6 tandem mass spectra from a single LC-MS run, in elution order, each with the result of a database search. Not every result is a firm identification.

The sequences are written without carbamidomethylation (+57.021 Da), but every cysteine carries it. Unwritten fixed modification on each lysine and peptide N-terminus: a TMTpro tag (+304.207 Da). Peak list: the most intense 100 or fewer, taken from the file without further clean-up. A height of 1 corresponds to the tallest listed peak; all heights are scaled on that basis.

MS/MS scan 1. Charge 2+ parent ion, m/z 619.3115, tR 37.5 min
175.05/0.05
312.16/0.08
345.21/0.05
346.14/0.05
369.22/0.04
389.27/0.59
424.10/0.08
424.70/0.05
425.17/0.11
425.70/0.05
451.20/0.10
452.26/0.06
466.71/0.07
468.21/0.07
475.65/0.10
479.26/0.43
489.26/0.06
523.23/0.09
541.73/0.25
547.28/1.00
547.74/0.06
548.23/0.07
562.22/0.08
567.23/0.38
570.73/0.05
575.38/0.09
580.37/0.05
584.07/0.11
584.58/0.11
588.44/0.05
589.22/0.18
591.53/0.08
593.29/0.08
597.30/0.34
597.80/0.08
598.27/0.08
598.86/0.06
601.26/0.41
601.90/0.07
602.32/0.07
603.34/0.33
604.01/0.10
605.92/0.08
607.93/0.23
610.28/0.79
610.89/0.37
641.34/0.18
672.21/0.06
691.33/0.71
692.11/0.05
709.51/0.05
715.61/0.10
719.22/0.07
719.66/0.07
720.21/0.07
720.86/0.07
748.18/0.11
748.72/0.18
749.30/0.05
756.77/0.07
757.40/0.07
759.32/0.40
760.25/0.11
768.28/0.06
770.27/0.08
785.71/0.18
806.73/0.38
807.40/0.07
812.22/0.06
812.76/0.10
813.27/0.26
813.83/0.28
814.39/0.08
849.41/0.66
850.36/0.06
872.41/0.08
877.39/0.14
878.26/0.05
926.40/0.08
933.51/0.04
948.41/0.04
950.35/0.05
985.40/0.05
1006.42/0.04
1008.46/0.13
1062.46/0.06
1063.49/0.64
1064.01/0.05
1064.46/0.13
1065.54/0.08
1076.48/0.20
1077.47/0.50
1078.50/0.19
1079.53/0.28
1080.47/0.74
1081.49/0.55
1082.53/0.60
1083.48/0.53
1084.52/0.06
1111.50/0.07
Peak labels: nothing assigned
Assignment: no reliable match

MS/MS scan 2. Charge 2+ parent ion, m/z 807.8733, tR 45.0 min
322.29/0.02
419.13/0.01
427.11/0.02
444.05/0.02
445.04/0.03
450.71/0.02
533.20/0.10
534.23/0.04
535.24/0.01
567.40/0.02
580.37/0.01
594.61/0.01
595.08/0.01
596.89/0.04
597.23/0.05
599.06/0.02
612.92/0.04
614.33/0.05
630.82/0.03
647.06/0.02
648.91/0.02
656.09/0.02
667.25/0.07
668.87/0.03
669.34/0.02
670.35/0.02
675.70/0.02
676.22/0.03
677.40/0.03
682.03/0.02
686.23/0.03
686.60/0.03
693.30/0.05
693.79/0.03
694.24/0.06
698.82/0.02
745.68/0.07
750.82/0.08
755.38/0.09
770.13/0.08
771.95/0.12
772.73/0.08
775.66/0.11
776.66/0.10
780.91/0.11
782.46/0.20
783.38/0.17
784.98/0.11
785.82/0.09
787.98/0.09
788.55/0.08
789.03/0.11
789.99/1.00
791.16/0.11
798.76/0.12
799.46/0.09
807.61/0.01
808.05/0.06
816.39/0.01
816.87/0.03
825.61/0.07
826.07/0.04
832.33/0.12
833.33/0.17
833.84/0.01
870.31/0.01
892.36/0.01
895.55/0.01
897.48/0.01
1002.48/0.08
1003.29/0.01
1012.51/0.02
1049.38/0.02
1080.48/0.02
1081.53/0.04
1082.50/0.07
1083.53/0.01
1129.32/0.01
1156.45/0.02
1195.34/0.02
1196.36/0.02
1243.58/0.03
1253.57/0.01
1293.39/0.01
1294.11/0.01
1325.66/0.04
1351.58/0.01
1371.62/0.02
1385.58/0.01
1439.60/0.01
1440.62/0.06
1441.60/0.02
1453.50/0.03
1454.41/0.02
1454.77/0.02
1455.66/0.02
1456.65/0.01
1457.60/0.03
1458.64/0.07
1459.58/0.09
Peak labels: nothing assigned
Assignment: no confident match

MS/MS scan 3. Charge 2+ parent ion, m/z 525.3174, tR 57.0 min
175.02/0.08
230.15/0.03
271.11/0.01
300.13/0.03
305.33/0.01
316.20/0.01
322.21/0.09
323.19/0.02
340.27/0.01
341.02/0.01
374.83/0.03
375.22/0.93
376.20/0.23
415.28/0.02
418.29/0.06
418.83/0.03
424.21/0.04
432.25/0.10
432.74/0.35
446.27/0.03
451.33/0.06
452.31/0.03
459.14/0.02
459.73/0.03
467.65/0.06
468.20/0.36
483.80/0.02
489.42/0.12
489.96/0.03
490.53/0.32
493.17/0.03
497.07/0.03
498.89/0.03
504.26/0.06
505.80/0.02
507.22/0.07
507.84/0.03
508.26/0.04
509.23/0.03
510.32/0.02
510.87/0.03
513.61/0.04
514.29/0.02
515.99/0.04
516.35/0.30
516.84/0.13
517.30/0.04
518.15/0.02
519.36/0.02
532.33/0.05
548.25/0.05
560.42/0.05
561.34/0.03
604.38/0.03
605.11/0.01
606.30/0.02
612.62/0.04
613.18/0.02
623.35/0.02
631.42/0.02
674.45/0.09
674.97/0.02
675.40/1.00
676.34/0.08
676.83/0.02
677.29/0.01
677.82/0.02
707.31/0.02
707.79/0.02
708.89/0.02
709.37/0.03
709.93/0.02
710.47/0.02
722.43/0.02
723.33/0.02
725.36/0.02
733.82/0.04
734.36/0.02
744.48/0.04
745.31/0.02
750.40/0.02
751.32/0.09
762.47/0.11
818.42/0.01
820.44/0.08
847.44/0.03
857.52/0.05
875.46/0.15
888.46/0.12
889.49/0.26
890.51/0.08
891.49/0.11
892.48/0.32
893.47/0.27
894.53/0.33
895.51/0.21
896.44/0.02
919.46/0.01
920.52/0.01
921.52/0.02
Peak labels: 175.02 (y1 +R) | 375.22 (y3 +SL) | 490.53 (y4 +D) | 674.45 (y6 +LA) | 489.42 (b2 +AL) | 560.42 (b3 +A) | 675.40 (b4 +D) | 762.47 (b5 +S) | 875.46 (b6 +L) | 744.48 (b5-H2O) | 857.52 (b6-H2O) | 532.33 (a3) | 516.35 (precursor-H2O++) | 676.34 (b4 iso1) | 745.31 (b5-H2O iso1)
Assignment: ALADSLR (probable, 90%)
Chemical formula: C39[13C]7H81N11[15N]2O14; Calculated mass: 1048.6201 Da; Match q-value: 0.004; Residues the ladder does not order: none

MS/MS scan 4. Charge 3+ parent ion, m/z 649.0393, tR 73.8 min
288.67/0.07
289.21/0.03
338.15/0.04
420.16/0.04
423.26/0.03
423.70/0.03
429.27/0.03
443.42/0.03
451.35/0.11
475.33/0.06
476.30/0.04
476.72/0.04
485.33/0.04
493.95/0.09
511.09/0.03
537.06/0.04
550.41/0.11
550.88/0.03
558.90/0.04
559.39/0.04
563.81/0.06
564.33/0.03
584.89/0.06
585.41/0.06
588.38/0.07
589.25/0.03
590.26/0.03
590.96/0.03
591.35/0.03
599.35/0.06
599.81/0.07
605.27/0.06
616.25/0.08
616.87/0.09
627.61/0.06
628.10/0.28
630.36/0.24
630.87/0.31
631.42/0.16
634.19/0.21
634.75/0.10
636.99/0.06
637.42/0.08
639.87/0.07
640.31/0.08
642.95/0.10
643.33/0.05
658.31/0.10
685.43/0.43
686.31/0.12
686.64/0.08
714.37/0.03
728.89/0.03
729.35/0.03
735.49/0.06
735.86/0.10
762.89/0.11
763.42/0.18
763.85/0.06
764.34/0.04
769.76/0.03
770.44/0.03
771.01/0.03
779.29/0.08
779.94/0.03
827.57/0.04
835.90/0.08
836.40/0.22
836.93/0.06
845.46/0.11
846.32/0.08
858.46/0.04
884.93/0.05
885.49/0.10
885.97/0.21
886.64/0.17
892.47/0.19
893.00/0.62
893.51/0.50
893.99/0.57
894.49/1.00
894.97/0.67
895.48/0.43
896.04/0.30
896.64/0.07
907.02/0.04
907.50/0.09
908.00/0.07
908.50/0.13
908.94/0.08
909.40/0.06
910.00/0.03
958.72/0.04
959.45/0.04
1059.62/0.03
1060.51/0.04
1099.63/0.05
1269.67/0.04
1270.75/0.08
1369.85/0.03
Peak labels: nothing assigned
Assignment: no confident match

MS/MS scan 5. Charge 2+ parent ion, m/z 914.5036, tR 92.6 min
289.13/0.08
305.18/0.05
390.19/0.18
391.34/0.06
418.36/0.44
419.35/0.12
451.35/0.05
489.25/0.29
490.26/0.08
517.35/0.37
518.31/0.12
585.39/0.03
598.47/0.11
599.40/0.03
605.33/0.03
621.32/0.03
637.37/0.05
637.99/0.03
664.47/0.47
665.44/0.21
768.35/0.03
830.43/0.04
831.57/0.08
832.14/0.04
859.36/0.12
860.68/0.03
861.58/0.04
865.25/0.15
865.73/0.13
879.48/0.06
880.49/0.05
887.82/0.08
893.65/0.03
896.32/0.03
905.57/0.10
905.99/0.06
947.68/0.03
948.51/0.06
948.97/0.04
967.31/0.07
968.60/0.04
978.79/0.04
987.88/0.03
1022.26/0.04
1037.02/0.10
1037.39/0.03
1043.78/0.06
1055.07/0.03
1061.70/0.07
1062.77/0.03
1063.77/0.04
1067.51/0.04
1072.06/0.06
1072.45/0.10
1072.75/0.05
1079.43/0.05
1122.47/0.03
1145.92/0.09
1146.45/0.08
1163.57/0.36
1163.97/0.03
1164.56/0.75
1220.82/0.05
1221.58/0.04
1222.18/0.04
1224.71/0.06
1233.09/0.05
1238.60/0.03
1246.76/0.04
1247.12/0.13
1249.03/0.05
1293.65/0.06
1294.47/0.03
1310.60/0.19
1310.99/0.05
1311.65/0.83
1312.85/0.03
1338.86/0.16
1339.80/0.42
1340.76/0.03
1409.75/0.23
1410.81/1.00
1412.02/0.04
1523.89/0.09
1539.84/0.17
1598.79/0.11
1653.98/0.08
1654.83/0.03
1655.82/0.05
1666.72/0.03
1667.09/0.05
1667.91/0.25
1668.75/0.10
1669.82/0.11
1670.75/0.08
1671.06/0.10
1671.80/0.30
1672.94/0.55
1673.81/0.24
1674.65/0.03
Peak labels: nothing assigned
Assignment: no reliable match

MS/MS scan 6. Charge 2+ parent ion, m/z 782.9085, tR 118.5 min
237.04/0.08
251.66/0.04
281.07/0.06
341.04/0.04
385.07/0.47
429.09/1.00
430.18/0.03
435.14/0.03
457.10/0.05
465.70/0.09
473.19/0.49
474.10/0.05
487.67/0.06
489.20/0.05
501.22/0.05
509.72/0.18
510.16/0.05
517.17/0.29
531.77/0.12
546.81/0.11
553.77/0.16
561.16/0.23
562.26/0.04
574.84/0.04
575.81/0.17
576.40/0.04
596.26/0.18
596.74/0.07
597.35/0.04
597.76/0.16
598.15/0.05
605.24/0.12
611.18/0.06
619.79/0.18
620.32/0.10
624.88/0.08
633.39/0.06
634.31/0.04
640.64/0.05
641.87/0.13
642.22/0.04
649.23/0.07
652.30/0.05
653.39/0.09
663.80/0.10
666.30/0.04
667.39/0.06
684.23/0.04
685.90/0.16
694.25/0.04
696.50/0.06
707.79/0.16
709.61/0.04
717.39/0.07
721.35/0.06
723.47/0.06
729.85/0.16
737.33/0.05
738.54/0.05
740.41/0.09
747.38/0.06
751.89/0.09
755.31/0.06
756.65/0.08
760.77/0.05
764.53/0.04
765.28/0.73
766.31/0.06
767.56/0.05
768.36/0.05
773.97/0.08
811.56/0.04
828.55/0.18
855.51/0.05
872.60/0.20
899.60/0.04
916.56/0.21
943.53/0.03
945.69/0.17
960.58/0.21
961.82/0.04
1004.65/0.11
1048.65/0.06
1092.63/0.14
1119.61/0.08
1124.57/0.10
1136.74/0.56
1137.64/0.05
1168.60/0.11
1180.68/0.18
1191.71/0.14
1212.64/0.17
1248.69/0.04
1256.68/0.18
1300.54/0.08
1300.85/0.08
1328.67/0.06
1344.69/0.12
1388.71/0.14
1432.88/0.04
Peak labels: nothing assigned
Assignment: none found

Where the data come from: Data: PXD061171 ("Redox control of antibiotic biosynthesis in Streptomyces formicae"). organism=Streptomyces formicae. Conditions of this sample: material: whole-cell biomass; medium: SFM agar; time: 5 days growth. Proteins were digested with trypsin. Acquired on Orbitrap Eclipse with CID. Low-resolution MS/MS; allow 0.5 m/z on fragment masses.